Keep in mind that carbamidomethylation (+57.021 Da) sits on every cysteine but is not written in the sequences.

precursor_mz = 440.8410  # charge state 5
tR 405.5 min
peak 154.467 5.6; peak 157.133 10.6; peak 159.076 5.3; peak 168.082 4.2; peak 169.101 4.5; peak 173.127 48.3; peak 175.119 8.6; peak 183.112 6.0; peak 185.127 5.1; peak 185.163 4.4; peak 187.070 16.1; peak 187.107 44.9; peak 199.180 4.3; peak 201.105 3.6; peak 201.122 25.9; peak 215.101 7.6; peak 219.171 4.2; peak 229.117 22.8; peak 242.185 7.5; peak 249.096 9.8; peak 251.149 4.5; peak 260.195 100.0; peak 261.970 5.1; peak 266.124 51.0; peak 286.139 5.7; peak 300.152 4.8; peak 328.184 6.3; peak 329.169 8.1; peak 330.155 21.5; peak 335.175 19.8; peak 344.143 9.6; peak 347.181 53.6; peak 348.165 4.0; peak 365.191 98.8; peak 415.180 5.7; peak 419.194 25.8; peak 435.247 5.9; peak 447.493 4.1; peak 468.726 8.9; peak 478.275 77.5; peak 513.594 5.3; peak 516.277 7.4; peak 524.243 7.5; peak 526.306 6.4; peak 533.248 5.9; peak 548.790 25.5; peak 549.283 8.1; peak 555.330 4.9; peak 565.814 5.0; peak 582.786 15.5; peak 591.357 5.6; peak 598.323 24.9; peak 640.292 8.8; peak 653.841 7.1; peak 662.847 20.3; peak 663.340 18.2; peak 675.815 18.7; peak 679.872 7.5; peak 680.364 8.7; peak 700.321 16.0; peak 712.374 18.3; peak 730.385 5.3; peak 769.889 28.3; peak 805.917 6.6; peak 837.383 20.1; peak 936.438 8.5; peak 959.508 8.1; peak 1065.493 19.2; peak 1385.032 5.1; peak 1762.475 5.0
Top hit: HQVLLADVEVHAERVEDLK
Estimated probability: 99%
Runners-up: nothing close
PTMs: none
Elemental formula: C96H158N28O31
Error: +1.7 ppm
Backbone bonds with an ion: 11 of 18
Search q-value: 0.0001
Precursor neutral mass: 2199.169 Da
Order not fixed by the main ion series: H1-Q2, A12-D17, L18-K19
Fragment annotation: internal LA-CO 157.133, internal AD-CO 159.076, internal LA 185.127, internal AD 187.070, internal DV-CO 187.107, internal VE-CO 201.122, internal DV 215.101, internal VE 229.117, y2-H2O 242.185, b2-NH3 249.096, y2 260.195, b2 266.124, internal ADV 286.139, internal LAD 300.152, internal VEV 328.184, internal DVE 344.143, b3-H2O 347.181, b3-NH3 348.165, b3 365.191, internal ADVE 415.180, b4 478.275, y13³⁺ 513.594, y9²⁺ 548.790, b5 591.357, y10²⁺ 598.323, y11-H2O²⁺ 653.841, y11²⁺ 662.847, y12²⁺ 712.374, y13²⁺ 769.889, y8 959.508

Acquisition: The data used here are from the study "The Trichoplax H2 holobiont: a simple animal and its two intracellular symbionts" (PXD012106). Sample source (organism): Trichoplax sp. H2. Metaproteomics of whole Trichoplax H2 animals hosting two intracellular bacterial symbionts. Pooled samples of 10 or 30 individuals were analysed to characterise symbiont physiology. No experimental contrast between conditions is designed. The sample: material: whole animals. Proteins were cut into peptides with trypsin. Spectra were acquired by HCD fragmentation; the instrument was Q Exactive.